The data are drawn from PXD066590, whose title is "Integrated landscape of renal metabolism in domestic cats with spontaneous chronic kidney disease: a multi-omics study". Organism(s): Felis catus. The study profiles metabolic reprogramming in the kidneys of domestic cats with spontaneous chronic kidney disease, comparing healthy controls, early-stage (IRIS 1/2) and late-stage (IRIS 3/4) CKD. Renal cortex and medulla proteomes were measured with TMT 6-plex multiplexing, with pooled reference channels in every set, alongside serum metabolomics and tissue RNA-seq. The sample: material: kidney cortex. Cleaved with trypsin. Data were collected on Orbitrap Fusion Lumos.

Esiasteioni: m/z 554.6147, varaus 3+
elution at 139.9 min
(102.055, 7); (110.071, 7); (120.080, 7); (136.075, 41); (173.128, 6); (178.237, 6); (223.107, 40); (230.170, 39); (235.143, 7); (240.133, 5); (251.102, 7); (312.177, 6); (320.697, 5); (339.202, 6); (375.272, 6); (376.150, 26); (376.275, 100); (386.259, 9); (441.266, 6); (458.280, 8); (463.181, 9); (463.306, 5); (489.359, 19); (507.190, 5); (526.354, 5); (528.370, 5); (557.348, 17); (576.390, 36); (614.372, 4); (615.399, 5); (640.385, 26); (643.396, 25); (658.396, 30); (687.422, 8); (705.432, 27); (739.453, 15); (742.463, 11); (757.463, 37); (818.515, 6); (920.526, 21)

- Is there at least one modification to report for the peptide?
  The answer is yes: a TMT 6/10/11-plex tag on K12.

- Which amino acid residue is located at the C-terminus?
  K = lysine.

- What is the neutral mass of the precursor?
  Using (m/z − 1.00728) × 3, the mass is 1660.822 Da.

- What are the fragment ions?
  y(1) +K[TMT6plex] = 376.275 | y(2) +I = 489.359 | y(3) +S = 576.390 | y(4) +E = 705.432 | y(5) +L = 818.515 | b(2) +SY = 251.102 | y(4)-18 = 687.422 | a(2) = 223.107 | internal PYD = 376.150 | internal SPYD = 463.181 | internal PYDM = 507.190 | E immonium = 102.055 | Y immonium = 136.075 | cleaved tag = 230.170

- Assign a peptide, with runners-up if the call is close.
  - SYSPYDMLESIK[TMT6plex] (high, 99%)

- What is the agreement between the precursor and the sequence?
  Calculated m/z: 554.6146; error: +0.1 ppm.

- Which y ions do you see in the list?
  y1, y2, y3, y4 and y5.

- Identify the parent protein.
  Annexin (ANXA2, A0ABI8A2I2), residues 262 to 273.

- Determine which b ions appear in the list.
  b2.